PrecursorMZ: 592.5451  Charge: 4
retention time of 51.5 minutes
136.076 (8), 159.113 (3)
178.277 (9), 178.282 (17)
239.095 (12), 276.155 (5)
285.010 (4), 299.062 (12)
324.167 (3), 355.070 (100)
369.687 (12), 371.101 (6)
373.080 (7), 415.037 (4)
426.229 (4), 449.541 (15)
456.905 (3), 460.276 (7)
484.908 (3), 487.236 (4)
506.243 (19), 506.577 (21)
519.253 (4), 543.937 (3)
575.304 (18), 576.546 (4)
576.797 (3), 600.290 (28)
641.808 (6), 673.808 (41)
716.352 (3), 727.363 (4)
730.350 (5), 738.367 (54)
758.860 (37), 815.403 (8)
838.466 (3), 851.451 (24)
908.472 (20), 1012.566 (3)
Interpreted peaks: 276.155 (y2+ +EK) | 460.276 (y4+ +AL) | 575.304 (y5+ +D) | 738.367 (y6+ +Y) | 369.687 (y6++) | 851.451 (y7+ +L) | 426.229 (y7++) | 908.472 (y8+ +G) | 324.167 (b3+ +SVH) | 600.290 (b11++) | 673.808 (b12++ +M(ox)) | 449.541 (b12+++) | 730.350 (b13++ +L) | 487.236 (b13+++) | 758.860 (b14++ +G) | 506.243 (b14+++) | 815.403 (b15++ +L) | 543.937 (b15+++) | 159.113 (a2+) | 576.546 (prec-CH4SO++++) | 136.076 (Imm-Y) | 506.577 (b14+++ isotope) | 576.797 (prec-CH4SO++++ isotope)
Peptide: SVHKDDLM(ox)SLGM(ox)LGLYDALEK, probability 90%
PTMs: oxidation on M8 and oxidation on M12
Calculated mass: 2366.1498 Da
Cleavages seen: 9 of 20
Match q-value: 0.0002
Source protein: RNA polymerase sigma-D factor (sigD, P10726)
Protein positions: 49-69
Protein's organism: Bacillus subtilis

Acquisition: Source organism: Bacillus subtilis subsp. subtilis str. 168. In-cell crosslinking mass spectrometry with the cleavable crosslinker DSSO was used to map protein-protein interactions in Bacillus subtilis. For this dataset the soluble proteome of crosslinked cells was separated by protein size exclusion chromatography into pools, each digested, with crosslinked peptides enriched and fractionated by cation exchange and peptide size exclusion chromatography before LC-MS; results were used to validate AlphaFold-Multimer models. The sample: strain: 168; material: cells, soluble proteome; treatment: in-cell crosslinking with DSSO; extract: crosslinked peptides enriched by cation exchange and size exclusion chromatography. Proteins were digested with trypsin. Instrument for these spectra: Orbitrap Fusion Lumos.